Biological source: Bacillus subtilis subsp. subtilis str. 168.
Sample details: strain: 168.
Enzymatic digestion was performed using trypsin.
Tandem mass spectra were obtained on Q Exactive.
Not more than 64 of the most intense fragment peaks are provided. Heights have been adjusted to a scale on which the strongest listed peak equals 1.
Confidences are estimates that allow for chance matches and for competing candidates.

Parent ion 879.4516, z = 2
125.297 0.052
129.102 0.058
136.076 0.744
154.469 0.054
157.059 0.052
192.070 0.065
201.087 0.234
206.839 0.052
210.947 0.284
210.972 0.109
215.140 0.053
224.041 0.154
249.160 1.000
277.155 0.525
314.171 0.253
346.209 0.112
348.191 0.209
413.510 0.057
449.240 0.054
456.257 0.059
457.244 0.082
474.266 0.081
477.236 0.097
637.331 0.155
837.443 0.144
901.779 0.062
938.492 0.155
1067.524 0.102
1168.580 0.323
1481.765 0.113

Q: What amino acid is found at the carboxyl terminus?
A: K = lysine.

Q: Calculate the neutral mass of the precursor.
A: 1756.889 Da; that is (m/z − 1.00728) times 2.

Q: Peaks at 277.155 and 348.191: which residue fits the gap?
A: A residue mass of 71.037, that of alanine (A), matches the observed gap of 71.036.

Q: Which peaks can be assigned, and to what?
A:
* 249.160 = a2
* 136.076 = Y immonium
* 277.155 = b2
* 1168.580 = y10
* 314.171 = int. IAE
* 201.087 = int. AE
* 348.191 = b3
* 938.492 = y8
* 637.331 = y5
* 837.443 = y7
* 1481.765 = y13
* 346.209 = y3
* 1067.524 = y9
* 477.236 = b4
* 457.244 = y4-NH3
* 474.266 = y4
* 456.257 = y4-H2O
* 129.102 = y1-H2O
* 449.240 = a4
* 215.140 = int. LT

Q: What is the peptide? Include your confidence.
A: YIAELTETSLYQAQK
Confidence in the match: firm